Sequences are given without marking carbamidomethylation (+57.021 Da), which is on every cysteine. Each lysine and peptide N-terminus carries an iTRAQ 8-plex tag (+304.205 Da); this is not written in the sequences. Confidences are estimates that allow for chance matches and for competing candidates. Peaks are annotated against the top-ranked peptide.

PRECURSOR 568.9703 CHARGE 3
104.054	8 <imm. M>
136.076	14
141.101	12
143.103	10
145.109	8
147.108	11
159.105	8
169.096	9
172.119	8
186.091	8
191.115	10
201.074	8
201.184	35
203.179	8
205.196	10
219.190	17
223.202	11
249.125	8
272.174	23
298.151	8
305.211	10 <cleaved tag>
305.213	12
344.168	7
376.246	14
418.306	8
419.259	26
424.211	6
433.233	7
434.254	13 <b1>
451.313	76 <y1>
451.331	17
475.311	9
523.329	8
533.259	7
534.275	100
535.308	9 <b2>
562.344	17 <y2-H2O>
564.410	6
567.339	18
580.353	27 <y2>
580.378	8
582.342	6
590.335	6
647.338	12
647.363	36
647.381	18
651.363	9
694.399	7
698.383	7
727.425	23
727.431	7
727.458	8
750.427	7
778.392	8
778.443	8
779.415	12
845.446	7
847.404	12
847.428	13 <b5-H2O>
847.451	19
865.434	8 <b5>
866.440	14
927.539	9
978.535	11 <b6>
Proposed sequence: ETAVCLM(ox)Q(deam)K
How sure: fairly confident, 90%
Lower-ranked matches: ETAVCLM(ox)QK at M+1, doubtful, 10%
The extra dalton could be deamidation or an isotope peak.
PTMs: oxidation on M7 and deamidation on Q8 | Formula: C58[13C]14H125N17[15N]2O23S2 | Monoisotopic mass: 1703.9048 Da | Order taken from the database: A3-C5

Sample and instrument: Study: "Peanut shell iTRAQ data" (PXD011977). This one is from Arachis hypogaea. The sample: run type: fraction series; material: shell; extract: high-pH reversed-phase peptide fraction; itraq channels: mixed treatment conditions. Protein cleavage by trypsin. Acquisition was done on TripleTOF 5600.